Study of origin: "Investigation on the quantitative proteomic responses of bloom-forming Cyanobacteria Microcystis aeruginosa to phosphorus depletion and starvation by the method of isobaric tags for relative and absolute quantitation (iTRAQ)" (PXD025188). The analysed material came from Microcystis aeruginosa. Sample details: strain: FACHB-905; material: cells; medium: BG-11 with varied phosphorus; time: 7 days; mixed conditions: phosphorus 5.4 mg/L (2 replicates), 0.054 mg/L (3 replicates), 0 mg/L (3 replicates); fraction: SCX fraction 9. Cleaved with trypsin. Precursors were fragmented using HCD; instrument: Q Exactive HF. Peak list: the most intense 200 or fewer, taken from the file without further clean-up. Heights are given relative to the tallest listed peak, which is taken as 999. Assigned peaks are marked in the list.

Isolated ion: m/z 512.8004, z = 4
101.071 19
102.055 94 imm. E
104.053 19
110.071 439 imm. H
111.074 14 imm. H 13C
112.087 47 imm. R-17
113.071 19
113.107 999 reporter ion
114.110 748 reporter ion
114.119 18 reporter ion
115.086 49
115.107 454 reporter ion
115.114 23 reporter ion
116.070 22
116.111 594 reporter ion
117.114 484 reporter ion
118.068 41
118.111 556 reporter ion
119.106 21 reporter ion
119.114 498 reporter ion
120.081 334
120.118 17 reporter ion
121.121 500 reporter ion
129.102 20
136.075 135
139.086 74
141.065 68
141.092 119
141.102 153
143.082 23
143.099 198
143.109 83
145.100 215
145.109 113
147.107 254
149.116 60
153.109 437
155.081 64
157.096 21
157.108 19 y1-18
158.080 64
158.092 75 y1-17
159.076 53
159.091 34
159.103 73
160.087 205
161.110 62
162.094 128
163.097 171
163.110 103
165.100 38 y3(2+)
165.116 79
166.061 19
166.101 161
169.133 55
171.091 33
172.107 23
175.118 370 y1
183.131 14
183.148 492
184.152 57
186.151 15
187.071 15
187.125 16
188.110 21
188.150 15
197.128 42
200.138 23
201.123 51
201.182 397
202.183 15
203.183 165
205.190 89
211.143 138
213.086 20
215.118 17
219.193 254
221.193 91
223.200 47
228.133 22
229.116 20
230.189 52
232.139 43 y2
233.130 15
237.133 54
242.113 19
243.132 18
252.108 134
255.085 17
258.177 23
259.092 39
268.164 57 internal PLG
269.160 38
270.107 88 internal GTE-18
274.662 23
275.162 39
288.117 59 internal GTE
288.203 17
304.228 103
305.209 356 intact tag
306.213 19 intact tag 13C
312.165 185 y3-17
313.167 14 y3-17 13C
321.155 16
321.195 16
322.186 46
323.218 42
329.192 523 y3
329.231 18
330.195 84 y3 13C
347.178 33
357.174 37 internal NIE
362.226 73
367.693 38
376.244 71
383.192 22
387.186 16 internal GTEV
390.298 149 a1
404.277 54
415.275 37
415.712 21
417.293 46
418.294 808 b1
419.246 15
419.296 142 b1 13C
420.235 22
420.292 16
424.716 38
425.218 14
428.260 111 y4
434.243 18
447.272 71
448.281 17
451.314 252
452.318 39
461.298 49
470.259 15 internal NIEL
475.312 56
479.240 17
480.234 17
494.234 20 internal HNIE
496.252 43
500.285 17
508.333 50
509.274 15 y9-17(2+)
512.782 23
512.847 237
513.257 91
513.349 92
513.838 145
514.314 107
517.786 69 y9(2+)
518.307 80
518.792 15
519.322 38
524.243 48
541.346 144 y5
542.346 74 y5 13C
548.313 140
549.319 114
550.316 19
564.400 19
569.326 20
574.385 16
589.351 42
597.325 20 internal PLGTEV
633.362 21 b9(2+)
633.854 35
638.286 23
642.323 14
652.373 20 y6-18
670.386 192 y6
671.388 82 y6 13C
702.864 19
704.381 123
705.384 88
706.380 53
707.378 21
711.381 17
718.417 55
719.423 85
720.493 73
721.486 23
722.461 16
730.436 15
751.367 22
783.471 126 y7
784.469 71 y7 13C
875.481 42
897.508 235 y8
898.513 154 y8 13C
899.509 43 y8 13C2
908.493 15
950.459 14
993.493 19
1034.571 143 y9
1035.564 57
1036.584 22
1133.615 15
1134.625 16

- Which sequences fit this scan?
  (itraq8)-IPLGTEVHNIELVPGR
Match probability: 0.99

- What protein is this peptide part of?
  Large ribosomal subunit protein uL2 (rplB, B0JI00), residues 135 to 150.

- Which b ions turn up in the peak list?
  b1 and b9.

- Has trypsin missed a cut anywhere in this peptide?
  Count: 0.